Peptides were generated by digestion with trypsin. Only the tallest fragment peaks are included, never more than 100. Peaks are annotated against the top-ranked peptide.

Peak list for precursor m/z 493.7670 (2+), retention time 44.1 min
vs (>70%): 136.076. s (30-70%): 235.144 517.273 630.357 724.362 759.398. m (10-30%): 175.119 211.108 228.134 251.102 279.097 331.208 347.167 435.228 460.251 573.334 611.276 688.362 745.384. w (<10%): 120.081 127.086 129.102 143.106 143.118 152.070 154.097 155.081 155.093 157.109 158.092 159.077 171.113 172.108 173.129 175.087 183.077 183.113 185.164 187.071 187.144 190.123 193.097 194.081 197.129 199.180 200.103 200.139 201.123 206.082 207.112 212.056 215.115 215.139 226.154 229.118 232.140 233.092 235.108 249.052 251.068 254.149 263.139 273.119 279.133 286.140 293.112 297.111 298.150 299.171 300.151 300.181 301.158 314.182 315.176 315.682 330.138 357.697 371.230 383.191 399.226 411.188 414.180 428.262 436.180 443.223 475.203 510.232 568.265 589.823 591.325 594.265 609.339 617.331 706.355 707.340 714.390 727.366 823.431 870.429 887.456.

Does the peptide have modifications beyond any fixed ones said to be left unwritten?
No, nothing to report.

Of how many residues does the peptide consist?
9 residues long.

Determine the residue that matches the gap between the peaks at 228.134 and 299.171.
A difference of 71.037 is observed; it matches alanine (A), residue mass 71.037.

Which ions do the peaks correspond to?
| m/z | ion |
|---|---|
| 175.119 | y1 +R |
| 347.167 | y3 +GD |
| 460.251 | y4 +L |
| 573.334 | y5 +L |
| 688.362 | y6 +D |
| 759.398 | y7 +A |
| 887.456 | y8 +Q |
| 228.134 | b2 +VQ |
| 299.171 | b3 +A |
| 157.109 | y1-H2O |
| 158.092 | y1-NH3 |
| 273.119 | y2-NH3 |
| 330.138 | y3-NH3 |
| 443.223 | y4-NH3 |
| 870.429 | y8-NH3 |
| 435.228 | y8-H2O++ |
| 211.108 | b2-NH3 |
| 200.139 | a2 |
| 286.140 | LGD internal |
| 399.226 | DLLG internal |

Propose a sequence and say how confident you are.
VQADLLGDR
Confidence: 99%
Other possibilities: n/a